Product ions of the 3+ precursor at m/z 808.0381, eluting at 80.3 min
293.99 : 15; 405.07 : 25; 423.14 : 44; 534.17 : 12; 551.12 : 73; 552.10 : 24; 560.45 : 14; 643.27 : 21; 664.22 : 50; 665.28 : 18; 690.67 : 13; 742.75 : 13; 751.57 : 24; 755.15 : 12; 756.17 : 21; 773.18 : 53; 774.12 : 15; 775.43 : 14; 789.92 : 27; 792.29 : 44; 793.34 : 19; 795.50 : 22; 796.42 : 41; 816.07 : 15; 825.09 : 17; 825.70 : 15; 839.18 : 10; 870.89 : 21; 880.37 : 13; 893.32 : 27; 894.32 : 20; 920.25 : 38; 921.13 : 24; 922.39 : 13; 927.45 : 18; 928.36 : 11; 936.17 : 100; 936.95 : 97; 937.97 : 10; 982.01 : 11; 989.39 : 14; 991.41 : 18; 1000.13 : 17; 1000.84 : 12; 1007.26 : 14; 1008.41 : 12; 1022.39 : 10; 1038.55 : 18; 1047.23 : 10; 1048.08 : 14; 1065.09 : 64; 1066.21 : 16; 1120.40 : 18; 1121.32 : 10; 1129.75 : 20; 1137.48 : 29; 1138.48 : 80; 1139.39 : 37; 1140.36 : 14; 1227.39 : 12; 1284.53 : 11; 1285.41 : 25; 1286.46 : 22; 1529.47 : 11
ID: AGAEGSSNVFSMFDQ[Deamidated]TQIQEFK
Estimated probability: 80%
Other possibilities: AGAEGSSNVFSMFDQTQ[Deamidated]IQEFK (confidence 5%)
The doubt is over which residue is modified.
Measured neutral mass: 2421.092 Da
Peak annotations under the best match: 293.99: y2 | 405.07: y3-18 | 423.14: y3 | 534.17: y4-17 | 551.12: y4 | 552.10: y4 M+1 | 643.27: b13^2 | 664.22: y5 | 665.28: y5 M+1 | 742.75: y12-18^2 | 751.57: y12^2 | 755.15: b9-18 | 756.17: b9-17 or b15-18^2 | 773.18: b9 | 774.12: b9 M+1 | 792.29: y6 | 793.34: y6 M+1 | 825.70: y13^2 | 870.89: b17-18^2 | 893.32: y7 | 894.32: y7 M+1 | 920.25: b10 | 921.13: b10 M+1 | 927.45: b18-18^2 | 936.17: b18^2 | 991.41: b19-18^2 | 1000.84: b19^2 | 1007.26: b11 | 1022.39: y8 | 1047.23: y18^2 | 1065.09: b20^2 | 1120.40: y9-17 or b12-18 | 1137.48: y9 | 1138.48: b21^2 | 1284.53: y10 | 1285.41: b13 | 1286.46: b13 M+1 | 1529.47: b15

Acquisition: enzyme=trypsin. Frag. method: CID. Low-resolution MS/MS; allow 0.5 m/z on fragment masses.